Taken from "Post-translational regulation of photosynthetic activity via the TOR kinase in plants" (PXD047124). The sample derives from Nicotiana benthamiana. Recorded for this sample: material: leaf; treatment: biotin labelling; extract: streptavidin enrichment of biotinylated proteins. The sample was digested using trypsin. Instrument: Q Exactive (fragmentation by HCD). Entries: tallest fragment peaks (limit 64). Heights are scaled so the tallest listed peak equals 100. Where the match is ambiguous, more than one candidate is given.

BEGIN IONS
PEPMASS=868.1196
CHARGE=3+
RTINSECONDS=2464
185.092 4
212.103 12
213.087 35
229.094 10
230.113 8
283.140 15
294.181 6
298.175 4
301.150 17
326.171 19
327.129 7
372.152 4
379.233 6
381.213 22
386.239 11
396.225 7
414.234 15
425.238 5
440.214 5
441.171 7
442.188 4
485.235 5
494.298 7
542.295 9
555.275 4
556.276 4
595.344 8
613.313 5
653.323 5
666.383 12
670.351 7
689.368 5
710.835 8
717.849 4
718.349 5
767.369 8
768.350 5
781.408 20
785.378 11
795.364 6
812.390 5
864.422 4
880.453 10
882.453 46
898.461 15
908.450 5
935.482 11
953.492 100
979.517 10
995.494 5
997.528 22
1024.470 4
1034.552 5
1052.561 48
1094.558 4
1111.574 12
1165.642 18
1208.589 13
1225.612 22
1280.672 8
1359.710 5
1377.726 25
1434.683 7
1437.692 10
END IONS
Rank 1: AGTAIGQE[Carbamidomethyl]LVNNPDLVATDATISFK
Assignment confidence: 70%
Could also be: something unlisted, probability 30%
Annotated peaks:
| m/z | ion |
|---|---|
| 185.092 | internal-PD-CO |
| 212.103 | b3-H2O |
| 213.087 | internal-PD |
| 229.094 | internal-NN |
| 230.113 | b3 |
| 283.140 | b4-H2O |
| 294.181 | y2 |
| 298.175 | y5++ |
| 301.150 | b4 |
| 326.171 | internal-PDL |
| 327.129 | internal-NPD |
| 372.152 | internal-GQE[Carbamidomethyl] |
| 381.213 | y3 |
| 386.239 | a5 |
| 396.225 | b5-H2O |
| 414.234 | b5 |
| 425.238 | internal-PDLV |
| 440.214 | internal-NPDL |
| 441.171 | internal-NNPD |
| 485.235 | internal-IGQE[Carbamidomethyl] |
| 494.298 | y4 |
| 595.344 | y5 |
| 666.383 | y6 |
| 689.368 | y13++ |
| 767.369 | b8-H2O |
| 768.350 | b8-NH3 |
| 781.408 | y7 |
| 785.378 | b8 |
| 880.453 | b9-H2O |
| 882.453 | y8 |
| 898.461 | b9 |
| 935.482 | y9-H2O |
| 953.492 | y9 |
| 979.517 | b10-H2O |
| 997.528 | b10 |
| 1034.552 | y10-H2O |
| 1052.561 | y10 |
| 1111.574 | b11 |
| 1165.642 | y11 |
| 1208.589 | b12-NH3 |
| 1225.612 | b12 |
| 1280.672 | y12 |
| 1359.710 | y13-H2O |
| 1377.726 | y13 |
| 1437.692 | b14 |